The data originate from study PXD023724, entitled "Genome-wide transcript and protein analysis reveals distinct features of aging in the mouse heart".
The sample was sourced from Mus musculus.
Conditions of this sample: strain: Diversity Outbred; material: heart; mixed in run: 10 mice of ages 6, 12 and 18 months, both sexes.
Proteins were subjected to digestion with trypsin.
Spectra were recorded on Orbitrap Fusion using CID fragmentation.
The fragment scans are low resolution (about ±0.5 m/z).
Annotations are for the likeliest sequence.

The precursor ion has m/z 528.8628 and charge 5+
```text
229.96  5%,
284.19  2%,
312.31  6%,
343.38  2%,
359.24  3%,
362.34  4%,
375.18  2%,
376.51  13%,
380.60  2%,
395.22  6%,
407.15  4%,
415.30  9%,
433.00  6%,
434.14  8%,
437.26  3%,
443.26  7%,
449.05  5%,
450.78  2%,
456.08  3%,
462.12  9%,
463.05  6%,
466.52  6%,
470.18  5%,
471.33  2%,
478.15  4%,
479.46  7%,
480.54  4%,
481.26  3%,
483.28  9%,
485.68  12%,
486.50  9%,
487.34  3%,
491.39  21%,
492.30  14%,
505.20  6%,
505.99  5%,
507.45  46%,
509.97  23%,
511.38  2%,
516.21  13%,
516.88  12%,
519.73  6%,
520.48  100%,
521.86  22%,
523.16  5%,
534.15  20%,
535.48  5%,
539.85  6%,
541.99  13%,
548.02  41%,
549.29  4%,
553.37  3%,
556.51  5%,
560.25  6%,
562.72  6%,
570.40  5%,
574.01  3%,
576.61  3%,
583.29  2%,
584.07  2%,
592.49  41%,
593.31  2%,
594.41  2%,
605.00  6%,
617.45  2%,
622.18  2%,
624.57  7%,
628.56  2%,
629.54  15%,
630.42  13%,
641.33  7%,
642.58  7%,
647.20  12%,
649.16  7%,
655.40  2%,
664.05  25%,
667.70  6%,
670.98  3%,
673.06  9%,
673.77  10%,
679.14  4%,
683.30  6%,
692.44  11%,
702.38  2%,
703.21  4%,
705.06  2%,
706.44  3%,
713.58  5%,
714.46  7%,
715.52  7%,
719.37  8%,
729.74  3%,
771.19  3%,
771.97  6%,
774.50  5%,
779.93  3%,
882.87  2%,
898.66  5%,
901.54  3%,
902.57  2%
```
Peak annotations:
  376.51 y(1) +K[TMT6plex]
  541.99 y(8) 2+
  592.49 y(9) 2+ +T
  692.44 y(11) 2+ +SL
  415.30 b(2) +[TMT6plex]-NA
  491.39 b(8) 2+
  548.02 b(9) 2+ +I
  629.54 b(10) 2+ +Y
  673.06 b(11) 2+ +S
  664.05 b(11)-H2O 2+
Likeliest peptide: [TMT6plex]-NAAHEDGGIYSLTVENPAGTK[TMT6plex] with a calcium ion in place of two protons (+37.947 Da) (unlocalised)
Assignment confidence: 90%
Other contenders: none
Protein's organism: Mus musculus; Precursor neutral mass: 2639.278 Da